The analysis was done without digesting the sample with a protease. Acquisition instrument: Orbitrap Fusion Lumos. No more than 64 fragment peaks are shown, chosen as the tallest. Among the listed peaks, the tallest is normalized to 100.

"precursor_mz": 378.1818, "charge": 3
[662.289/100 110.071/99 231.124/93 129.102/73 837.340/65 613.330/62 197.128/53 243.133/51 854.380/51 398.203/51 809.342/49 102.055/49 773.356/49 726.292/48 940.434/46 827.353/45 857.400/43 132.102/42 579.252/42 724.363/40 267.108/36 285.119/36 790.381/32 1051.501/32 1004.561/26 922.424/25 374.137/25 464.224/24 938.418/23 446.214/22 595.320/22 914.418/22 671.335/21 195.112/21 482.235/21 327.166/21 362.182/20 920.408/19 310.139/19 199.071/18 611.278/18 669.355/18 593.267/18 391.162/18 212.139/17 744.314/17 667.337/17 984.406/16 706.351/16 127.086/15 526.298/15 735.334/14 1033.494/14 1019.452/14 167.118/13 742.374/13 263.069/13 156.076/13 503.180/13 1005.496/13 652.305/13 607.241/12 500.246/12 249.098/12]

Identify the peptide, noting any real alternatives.
KM(+15.99)DESKHEI
Assignment confidence: 99%

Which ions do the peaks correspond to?
102.06 E immonium; 110.07 H immonium; 132.10 y1; 212.14 b2-CH4SO; 243.13 y2-H2O; 327.17 b3-CH4SO; 374.14 b3-NH3; 391.16 b3; 398.20 y3; 482.24 ESKH internal; 503.18 b4-NH3; 526.30 y4; 595.32 y5-H2O; 607.24 b5; 613.33 y5; 671.34 b6-CH4SO; 724.36 y6-H2O; 735.33 b6; 742.37 y6; 854.38 b7-H2O; 857.40 y7; 940.43 y8-CH4SO; 984.41 b8-NH3

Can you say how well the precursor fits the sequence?
Since the calculated m/z is 378.1816, the error works out to +0.5 ppm.

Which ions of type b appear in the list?
b3, b5 and b6.

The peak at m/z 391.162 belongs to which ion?
m/z: 391.162 | Ion: b3 | Description: the first 3 residues (KMD), charge 1+